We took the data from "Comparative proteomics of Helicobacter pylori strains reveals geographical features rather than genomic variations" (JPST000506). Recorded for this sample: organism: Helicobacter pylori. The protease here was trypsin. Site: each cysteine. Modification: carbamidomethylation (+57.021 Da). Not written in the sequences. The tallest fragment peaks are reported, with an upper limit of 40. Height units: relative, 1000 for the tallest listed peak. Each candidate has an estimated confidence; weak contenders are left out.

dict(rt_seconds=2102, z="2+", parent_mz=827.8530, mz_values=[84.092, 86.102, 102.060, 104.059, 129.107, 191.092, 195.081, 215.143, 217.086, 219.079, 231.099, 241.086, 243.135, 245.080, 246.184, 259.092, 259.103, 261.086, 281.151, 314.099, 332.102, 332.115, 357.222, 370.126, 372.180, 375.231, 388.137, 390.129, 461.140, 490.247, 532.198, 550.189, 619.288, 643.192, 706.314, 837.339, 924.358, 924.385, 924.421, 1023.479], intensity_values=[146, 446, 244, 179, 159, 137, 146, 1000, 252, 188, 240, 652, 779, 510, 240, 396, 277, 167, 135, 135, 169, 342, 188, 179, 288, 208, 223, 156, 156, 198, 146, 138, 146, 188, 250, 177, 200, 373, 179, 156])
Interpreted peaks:
- 246.184: y2 +VK
- 375.231: y3 +E
- 490.247: y4 +D
- 619.288: y5 +E
- 706.314: y6 +S
- 837.339: y7 +M
- 924.385: y8 +S
- 1023.479: y9 +V
- 243.135: b2 +LE
- 372.180: b3 +E
- 357.222: y3-H2O
- 215.143: a2
- 370.126: internal EEE-H2O
- 388.137: internal EEE
- 390.129: internal EEM
Candidates: {"LEEEMVSMSEDEVK": "very strong, 99%"}
Mods: none
Calculated mass: 1653.7114 Da
Precursor mass error: -12.0 ppm
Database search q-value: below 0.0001
Protein match: Ribosome-binding ATPase YchF (ychF, A0A1Q9J8R5)
Precursor neutral mass: 1653.691 Da
Residues the ladder does not order: L1-E2, E4-M5, V13-K14